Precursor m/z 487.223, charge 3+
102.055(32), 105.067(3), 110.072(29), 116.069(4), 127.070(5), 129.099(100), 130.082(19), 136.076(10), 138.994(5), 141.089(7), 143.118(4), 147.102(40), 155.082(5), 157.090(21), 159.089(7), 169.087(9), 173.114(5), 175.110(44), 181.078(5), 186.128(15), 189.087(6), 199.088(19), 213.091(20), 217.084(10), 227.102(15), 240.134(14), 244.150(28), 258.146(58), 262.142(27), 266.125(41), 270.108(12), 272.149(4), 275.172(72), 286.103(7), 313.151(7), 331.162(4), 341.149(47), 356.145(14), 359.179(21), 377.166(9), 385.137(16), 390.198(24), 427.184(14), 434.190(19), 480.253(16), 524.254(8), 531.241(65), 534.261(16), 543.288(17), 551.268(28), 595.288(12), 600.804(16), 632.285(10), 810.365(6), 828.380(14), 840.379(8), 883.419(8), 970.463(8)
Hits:
- GKPEEASETPGN[+0.9840]DK [leaning]
Measured neutral mass: 1458.647 Da
Peak annotations: 262.142 [y2 +DK] | 377.166 [y3 +N[+0.9840]] | 189.087 [y3²⁺] | 434.190 [y4 +G] | 531.241 [y5 +P] | 266.125 [y5²⁺] | 632.285 [y6 +T] | 828.380 [b8] | 810.365 [b8-H2O] | 102.055 [imm. E]

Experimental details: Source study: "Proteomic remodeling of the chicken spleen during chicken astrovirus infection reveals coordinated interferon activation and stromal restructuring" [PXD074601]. The sample material stems from Gallus gallus. Conditions of this sample: strain: specific-pathogen-free White Leghorn; material: spleen; time: 4 days post-infection. The digest was prepared with trypsin. Note that the instrument was Q Exactive.